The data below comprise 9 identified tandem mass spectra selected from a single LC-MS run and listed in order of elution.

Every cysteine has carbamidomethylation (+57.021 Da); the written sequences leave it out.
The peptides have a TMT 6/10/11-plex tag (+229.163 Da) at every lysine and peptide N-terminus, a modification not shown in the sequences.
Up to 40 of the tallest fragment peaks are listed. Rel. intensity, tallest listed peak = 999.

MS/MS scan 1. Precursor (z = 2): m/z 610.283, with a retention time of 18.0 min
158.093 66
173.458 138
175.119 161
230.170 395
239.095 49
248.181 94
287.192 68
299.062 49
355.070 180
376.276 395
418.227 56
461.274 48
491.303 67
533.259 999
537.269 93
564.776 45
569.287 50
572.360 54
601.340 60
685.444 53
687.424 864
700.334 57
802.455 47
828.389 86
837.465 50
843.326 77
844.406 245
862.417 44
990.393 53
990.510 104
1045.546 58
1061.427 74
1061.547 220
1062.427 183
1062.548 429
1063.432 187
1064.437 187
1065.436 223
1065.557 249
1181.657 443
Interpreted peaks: 158.093 -> y1-NH3 | 175.119 -> y1 | 230.170 -> intact tag | 537.269 -> b2 | 700.334 -> b3 | 828.389 -> b4 | 843.326 -> y6
Possible identities:
#1 FCYQCGR	90%
Modifications: only the fixed ones; Bonds covered: 5 of 6; Protein's organism: Homo sapiens

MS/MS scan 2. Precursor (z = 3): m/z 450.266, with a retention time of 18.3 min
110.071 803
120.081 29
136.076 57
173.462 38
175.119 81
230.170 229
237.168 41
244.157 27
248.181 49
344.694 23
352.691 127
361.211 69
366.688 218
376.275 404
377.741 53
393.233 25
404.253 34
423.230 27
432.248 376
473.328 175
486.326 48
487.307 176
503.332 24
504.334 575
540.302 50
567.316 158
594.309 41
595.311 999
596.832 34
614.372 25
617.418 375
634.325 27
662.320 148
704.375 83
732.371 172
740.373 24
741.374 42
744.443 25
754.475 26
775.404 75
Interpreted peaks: 110.071 -> Imm-H | 136.076 -> Imm-Y | 230.170 -> intact tag | 244.157 -> y2-NH3(2+) | 361.211 -> b1 | 366.688 -> b4(2+) | 376.275 -> y1 | 377.741 -> y4(2+) | 404.253 -> a2 | 423.230 -> b5(2+) | 432.248 -> b2 | 486.326 -> y2-H2O | 487.307 -> y2-NH3 | 504.334 -> y2 | 567.316 -> a3 | 595.311 -> b3 | 617.418 -> y3 | 704.375 -> a4 | 732.371 -> b4 | 754.475 -> y4
Possible identities:
#1 MAYHLQK	99%
Modifications: only the fixed ones; Bonds covered: 6 of 6; Protein's organism: Homo sapiens

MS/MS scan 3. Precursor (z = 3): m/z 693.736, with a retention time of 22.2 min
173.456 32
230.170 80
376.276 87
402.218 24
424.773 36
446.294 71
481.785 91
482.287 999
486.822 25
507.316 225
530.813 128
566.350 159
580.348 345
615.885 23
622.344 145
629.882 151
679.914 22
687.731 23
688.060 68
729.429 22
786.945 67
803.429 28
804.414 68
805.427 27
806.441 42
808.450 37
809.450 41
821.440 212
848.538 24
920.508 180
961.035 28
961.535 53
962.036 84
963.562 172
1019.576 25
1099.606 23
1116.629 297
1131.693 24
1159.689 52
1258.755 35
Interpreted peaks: 230.170 -> intact tag | 376.276 -> y1 | 402.218 -> y5-H2O(2+) | 424.773 -> b3(2+) | 482.287 -> b4(2+) | 507.316 -> y2 | 530.813 -> b5(2+) | 580.348 -> b6(2+) | 622.344 -> y3 | 629.882 -> b7(2+) | 687.731 -> precursor-H2O(3+) | 688.060 -> precursor-NH3(3+) | 729.429 -> b9(2+) | 786.945 -> b10(2+) | 803.429 -> y5-H2O | 804.414 -> y5-NH3 | 821.440 -> y5 | 848.538 -> b3 | 920.508 -> y6 | 963.562 -> b4 | 1019.576 -> y7 | 1099.606 -> y8-NH3 | 1116.629 -> y8 | 1131.693 -> a6 | 1159.689 -> b6 | 1258.755 -> b7
Possible identities:
#1 KFNDPVVQADMK	99%
Modifications: only the fixed ones; Bonds covered: 8 of 11; Protein's organism: Homo sapiens

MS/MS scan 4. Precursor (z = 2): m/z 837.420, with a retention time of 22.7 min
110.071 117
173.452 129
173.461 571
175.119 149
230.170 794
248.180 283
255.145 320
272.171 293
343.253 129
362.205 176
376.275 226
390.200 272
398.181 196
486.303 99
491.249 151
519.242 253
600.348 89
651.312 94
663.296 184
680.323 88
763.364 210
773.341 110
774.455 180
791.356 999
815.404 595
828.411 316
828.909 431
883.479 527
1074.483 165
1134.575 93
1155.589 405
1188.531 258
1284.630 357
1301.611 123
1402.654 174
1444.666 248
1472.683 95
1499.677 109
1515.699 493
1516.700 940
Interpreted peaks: 175.119 -> y1 | 230.170 -> intact tag | 255.145 -> y2-NH3 | 272.171 -> y2 | 362.205 -> a1 | 390.200 -> b1 | 398.181 -> internal-PWN | 486.303 -> y4 | 491.249 -> a2 | 519.242 -> b2 | 600.348 -> y5 | 663.296 -> b4 | 763.364 -> a5 | 773.341 -> b5-H2O | 791.356 -> b5 | 828.411 -> precursor-H2O(2+) | 828.909 -> precursor-NH3(2+) | 883.479 -> y7 | 1074.483 -> b7 | 1155.589 -> y10 | 1188.531 -> b8 | 1284.630 -> y11 | 1301.611 -> b9 | 1402.654 -> b10
Possible identities:
#1 CEGSQPWNLTPR	99%
Modifications: only the fixed ones; Bonds covered: 9 of 11; Protein's organism: Homo sapiens

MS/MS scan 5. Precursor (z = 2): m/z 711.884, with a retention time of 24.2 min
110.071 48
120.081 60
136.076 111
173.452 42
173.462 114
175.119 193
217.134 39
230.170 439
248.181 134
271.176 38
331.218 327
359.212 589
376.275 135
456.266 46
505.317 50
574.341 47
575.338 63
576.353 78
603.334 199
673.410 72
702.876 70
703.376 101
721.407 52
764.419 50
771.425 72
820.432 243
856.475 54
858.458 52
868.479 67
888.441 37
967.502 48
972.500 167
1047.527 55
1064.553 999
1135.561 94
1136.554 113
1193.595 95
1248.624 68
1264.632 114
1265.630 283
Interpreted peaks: 120.081 -> Imm-F | 136.076 -> Imm-Y | 175.119 -> y1 | 230.170 -> intact tag | 271.176 -> y2-NH3 | 331.218 -> a1 | 359.212 -> b1 | 456.266 -> b2 | 575.338 -> a3 | 603.334 -> b3 | 702.876 -> precursor-H2O(2+) | 703.376 -> precursor-NH3(2+) | 771.425 -> b5 | 820.432 -> y7 | 858.458 -> b6 | 967.502 -> y8 | 972.500 -> b7 | 1047.527 -> y9-NH3 | 1064.553 -> y9 | 1135.561 -> b8 | 1136.554 -> b8 13C
Possible identities:
#1 EPFPASNYIR	99%
Modifications: only the fixed ones; Bonds covered: 8 of 9; Protein's organism: Homo sapiens

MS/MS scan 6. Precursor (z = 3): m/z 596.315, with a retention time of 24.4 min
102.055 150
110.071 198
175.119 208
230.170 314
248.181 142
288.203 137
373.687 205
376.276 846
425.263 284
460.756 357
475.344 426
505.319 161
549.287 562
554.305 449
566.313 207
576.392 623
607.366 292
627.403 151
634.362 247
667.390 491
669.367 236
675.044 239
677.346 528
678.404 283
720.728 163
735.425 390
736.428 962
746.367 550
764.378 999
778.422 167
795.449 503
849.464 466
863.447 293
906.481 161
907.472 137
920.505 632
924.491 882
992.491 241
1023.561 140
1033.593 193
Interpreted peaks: 102.055 -> Imm-E | 110.071 -> Imm-H | 175.119 -> y1 | 230.170 -> intact tag | 288.203 -> y2 | 425.263 -> y3 | 549.287 -> b3 | 554.305 -> y4 | 667.390 -> y5 | 677.346 -> b4 | 746.367 -> b5-H2O | 764.378 -> b5 | 778.422 -> y6-NH3 | 795.449 -> y6 | 863.447 -> b6 | 906.481 -> y7-H2O | 907.472 -> y7-NH3 | 924.491 -> y7 | 992.491 -> b7 | 1023.561 -> y8
Possible identities:
#1 FGDQSVEQIEHLR	99%
Modifications: only the fixed ones; Bonds covered: 10 of 12; Protein's organism: Homo sapiens

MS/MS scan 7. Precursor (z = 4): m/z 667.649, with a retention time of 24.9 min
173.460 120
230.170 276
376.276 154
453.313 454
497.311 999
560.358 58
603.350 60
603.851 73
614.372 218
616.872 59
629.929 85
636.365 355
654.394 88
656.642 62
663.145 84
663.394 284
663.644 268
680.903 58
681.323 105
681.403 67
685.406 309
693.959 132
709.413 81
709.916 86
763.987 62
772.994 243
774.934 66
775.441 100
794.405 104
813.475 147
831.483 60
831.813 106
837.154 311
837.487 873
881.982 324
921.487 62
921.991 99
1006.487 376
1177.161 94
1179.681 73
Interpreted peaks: 230.170 -> intact tag | 376.276 -> y1 | 453.313 -> y4(2+) | 560.358 -> y6(2+) | 614.372 -> b4 | 616.872 -> b7(2+) | 654.394 -> y8(2+) | 663.145 -> precursor-H2O(4+) | 663.394 -> precursor-NH3(4+) | 663.644 -> precursor-NH3(4+) 13C | 680.903 -> b8(2+) | 681.403 -> b8(2+) 13C | 685.406 -> y12(3+) | 709.413 -> b9(2+) | 709.916 -> b9(2+) 13C | 774.934 -> b10(2+) | 775.441 -> y10(2+) | 881.982 -> b12(2+)
Possible identities:
#1 GLVDKFNQGMVDTAKK	99%
Modifications: only the fixed ones; Bonds covered: 8 of 15; Protein's organism: Homo sapiens

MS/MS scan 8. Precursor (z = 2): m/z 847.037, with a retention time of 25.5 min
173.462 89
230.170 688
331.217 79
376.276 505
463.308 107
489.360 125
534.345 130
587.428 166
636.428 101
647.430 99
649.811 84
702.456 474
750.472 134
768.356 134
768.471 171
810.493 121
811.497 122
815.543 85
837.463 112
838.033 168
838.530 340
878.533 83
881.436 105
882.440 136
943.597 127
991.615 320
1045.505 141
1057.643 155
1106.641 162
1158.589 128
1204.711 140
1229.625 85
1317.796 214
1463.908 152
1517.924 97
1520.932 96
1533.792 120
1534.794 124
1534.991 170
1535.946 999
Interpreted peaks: 230.170 -> intact tag | 376.276 -> y1 | 489.360 -> y2 | 587.428 -> b1 | 636.428 -> y3 | 702.456 -> b2 | 750.472 -> y4 | 815.543 -> b3 | 838.033 -> precursor-H2O(2+) | 838.530 -> precursor-NH3(2+) | 878.533 -> y5 | 943.597 -> b4 | 991.615 -> y6 | 1057.643 -> b5 | 1106.641 -> y7 | 1204.711 -> b6 | 1317.796 -> b7
Possible identities:
#1 KDLQNFLK	99%
Modifications: only the fixed ones; Bonds covered: 7 of 7; Protein's organism: Homo sapiens
Probably mixed in: TCYNIYLASK (2+), giving 463.308 -> y2 | 534.345 -> y3 | 647.430 -> y4 | 768.356 -> b4 | 810.493 -> y5 | 881.436 -> b5

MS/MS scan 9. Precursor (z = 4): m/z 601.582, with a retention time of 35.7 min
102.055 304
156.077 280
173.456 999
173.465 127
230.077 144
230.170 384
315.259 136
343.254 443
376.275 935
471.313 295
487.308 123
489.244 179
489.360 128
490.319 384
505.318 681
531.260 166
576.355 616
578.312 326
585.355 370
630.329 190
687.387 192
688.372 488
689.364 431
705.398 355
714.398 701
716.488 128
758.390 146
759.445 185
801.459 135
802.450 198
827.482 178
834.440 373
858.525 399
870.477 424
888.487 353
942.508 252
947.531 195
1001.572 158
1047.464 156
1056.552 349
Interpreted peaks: 102.055 -> Imm-E | 230.077 -> internal-DN | 230.170 -> intact tag | 315.259 -> a1 | 343.254 -> b1 | 376.275 -> y1 | 471.313 -> b2 | 487.308 -> y2-H2O | 505.318 -> y2 | 576.355 -> y3 | 585.355 -> b3 | 687.387 -> y4-H2O | 688.372 -> y4-NH3 | 705.398 -> y4 | 714.398 -> b4 | 827.482 -> b5 | 834.440 -> y5 | 942.508 -> b6 | 947.531 -> y6 | 1056.552 -> b7
Possible identities:
#1 LQNELDNVSTLLEEAEK	99%
Modifications: only the fixed ones; Bonds covered: 13 of 16; Protein's organism: Homo sapiens

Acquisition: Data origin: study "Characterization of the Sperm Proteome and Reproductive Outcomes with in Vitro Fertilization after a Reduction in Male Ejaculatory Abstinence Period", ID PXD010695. The biological source of the sample is Homo sapiens. The digestion used trypsin. Fragment spectra were generated by HCD and measured on Orbitrap Fusion.